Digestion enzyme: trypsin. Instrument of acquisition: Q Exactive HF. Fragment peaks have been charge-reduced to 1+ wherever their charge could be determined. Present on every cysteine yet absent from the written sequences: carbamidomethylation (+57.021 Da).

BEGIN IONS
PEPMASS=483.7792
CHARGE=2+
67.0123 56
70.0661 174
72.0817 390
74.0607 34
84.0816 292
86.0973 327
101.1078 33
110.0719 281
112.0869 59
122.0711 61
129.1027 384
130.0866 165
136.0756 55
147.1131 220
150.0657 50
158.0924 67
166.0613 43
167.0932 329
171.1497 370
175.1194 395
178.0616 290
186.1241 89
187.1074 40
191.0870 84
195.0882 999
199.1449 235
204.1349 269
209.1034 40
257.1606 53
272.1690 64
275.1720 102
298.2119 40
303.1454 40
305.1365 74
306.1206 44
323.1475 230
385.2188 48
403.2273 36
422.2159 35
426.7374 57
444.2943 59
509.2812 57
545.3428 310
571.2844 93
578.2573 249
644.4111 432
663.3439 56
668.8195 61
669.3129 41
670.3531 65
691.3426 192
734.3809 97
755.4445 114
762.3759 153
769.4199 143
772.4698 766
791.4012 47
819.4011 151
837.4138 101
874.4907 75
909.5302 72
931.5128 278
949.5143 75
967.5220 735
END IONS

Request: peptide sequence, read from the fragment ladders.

Precursor m/z = 483.7792, charge = 2+, neutral mass = 965.544 Da.

y-ion series, C-terminus onward, starting at 19.018 (water plus a proton):
y1 175.1194: +156.1016 = R
y? 444.2943: +269.1749 = a gap that may be L/I + R (this step gives no order)
y? 545.3428: +101.0485 = T
y? 644.4111: +99.0683 = V
y? 772.4698: +128.0587 = Q
y? 909.5302: +137.0604 = H
Going from the last y ion to the whole peptide (MH+): 57.02 = G

b fragments, read from the N-terminus, starting with one proton (1.007):
b2 195.0882: +194.0809 = a gap that may be G + H (this step gives no order)
b3 323.1475: +128.0593 = Q
b4 422.2159: +99.0684 = V

Sequence with mass gaps: GHQVT[gap 269.1749]R.

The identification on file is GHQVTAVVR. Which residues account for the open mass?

- AVV: calculated 269.174, observed 269.1749
The peptide's calculated mass is 965.541 Da.

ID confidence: 99%
Ions assigned: 175.1194 is y1+; 444.2943 is y4+; 545.3428 is y5+; 644.4111 is y6+; 772.4698 is y7+; 909.5302 is y8+; 195.0882 is b2+; 323.1475 is b3+; 422.2159 is b4+; 158.0924 is y1-NH3+; 257.1606 is y2-NH3+; 755.4445 is y7-NH3+; 305.1365 is b3-H2O+; 306.1206 is b3-NH3+; 167.0932 is a2+; 171.1497 is VV-CO internal; 199.1449 is VV internal; 72.0817 is imm V; 74.0607 is imm T; 110.0719 is imm H; 112.0869 is imm R-NH3